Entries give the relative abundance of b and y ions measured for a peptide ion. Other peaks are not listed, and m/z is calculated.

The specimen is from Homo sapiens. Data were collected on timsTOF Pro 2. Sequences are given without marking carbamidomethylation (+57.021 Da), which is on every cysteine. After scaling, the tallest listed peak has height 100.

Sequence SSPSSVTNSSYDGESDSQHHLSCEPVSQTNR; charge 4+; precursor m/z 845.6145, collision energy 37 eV
390.210 (94.58)(y_3) 401.214 (100.00)(y_7(2+))
446.188 (61.43)(b_5) 545.257 (64.11)(b_6)
589.267 (51.61)(y_10(2+)) 605.300 (74.46)(y_5)
646.304 (61.43)(b_7) 704.369 (59.77)(y_6)
714.338 (66.31)(y_12(2+)) 760.347 (67.38)(b_8)
801.421 (78.81)(y_7) 847.379 (58.15)(b_9)
947.927 (47.29)(y_16(2+)) 991.443 (92.38)(y_17(2+))
1090.495 (78.27)(y_9) 1141.988 (65.77)(y_20(2+))
1212.501 (44.02)(b_12) 1223.520 (55.42)(y_21(2+))

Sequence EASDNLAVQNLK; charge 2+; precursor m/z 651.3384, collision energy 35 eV
260.197 (72.22)(y_2) 374.240 (88.87)(y_3)
502.298 (100.00)(y_4) 601.367 (75.39)(y_5)
630.273 (78.56)(b_6) 672.404 (88.87)(y_6)
785.488 (74.61)(y_7) 1101.590 (69.82)(y_10)

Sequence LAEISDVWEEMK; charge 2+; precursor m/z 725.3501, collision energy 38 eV
314.171 (100.00)(b_3) 407.196 (22.22)(y_3)
427.255 (47.51)(b_4) 514.287 (77.78)(b_5)
536.238 (39.45)(y_4) 629.314 (39.72)(b_6)
722.318 (33.62)(y_5) 728.383 (29.71)(b_7)
821.386 (40.84)(y_6) 914.462 (18.33)(b_8)
936.413 (30.00)(y_7) 1023.445 (82.23)(y_8)
1043.504 (30.83)(b_9) 1136.529 (43.33)(y_9)
1265.572 (6.67)(y_10) 1336.609 (28.05)(y_11)

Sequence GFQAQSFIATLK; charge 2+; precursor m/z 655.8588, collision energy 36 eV
333.156 (72.27)(b_3) 361.245 (100.00)(y_3)
404.193 (29.47)(b_4) 432.282 (67.04)(y_4)
532.251 (24.91)(b_5) 545.366 (70.90)(y_5)
692.434 (41.06)(y_6) 779.466 (81.05)(y_7)
907.525 (37.55)(y_8) 978.562 (67.38)(y_9)
1106.620 (53.32)(y_10)

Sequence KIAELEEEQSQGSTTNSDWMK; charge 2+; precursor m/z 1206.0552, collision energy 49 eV
442.266 (100.00)(b_4) 464.233 (43.73)(y_3)
579.260 (73.24)(y_4) 666.292 (71.04)(y_5)
780.334 (37.70)(y_6) 813.435 (45.90)(b_7)
942.478 (32.25)(b_8) 982.430 (57.91)(y_8)
1070.536 (64.50)(b_9) 1126.483 (56.30)(y_10)
1157.568 (13.66)(b_10) 1342.649 (47.53)(b_12)
1429.681 (71.58)(b_13) 1469.633 (39.36)(y_13)

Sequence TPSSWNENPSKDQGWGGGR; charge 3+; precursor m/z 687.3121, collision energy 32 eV
286.140 (66.36)(b_3) 346.183 (48.90)(y_4)
373.172 (57.23)(b_4) 524.252 (100.00)(y_10(2+))
532.263 (59.81)(y_5) 572.778 (86.04)(y_11(2+))
589.284 (58.94)(y_6) 672.297 (48.90)(b_12(2+))
673.294 (80.37)(b_6) 717.343 (70.75)(y_7)
736.326 (63.33)(b_13(2+)) 802.337 (72.51)(b_7)
832.370 (64.65)(y_8) 844.382 (61.57)(y_15(2+))
887.898 (80.76)(y_16(2+)) 916.380 (57.67)(b_8)
931.414 (40.60)(y_17(2+)) 960.465 (57.67)(y_9)
1144.549 (39.75)(y_11)